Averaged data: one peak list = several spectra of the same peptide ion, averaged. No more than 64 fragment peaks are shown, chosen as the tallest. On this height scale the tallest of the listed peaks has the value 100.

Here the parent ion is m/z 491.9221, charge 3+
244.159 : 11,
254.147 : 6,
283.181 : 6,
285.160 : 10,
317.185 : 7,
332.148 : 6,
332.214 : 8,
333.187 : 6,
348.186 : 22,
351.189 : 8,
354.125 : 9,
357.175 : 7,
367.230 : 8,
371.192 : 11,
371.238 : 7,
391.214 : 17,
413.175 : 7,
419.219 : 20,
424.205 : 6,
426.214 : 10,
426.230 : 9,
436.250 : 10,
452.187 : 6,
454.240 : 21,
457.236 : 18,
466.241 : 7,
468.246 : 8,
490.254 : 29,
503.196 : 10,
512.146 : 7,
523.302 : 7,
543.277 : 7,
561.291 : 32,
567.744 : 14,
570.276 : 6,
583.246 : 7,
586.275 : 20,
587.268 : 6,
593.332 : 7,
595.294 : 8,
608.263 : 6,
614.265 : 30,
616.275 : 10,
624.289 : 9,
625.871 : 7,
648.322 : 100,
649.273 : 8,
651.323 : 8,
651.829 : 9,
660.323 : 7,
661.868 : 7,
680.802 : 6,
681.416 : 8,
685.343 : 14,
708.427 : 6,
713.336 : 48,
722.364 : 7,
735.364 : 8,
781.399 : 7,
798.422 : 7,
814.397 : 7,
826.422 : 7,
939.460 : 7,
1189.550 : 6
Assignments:
  348.186 y3
  419.219 y4
  490.254 y5
  561.291 y6
  648.322 y7
  454.240 b4
  614.265 b5
  713.336 b6
  826.422 b7
  543.277 y6-H2O
  1189.550 y11-NH3
  651.323 y12-H2O++
  651.829 y12-NH3++
  586.275 a5
  685.343 a6
  798.422 a7
  587.268 a5 M+1
Putative IDs:
1. GPIWC(cam)VLSAAASNK (very high, 99%)
Modifications: carbamidomethylation on C5 | Formula: C65H104N18O19S

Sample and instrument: Organism of origin: Zea mays. Frag. method: CID.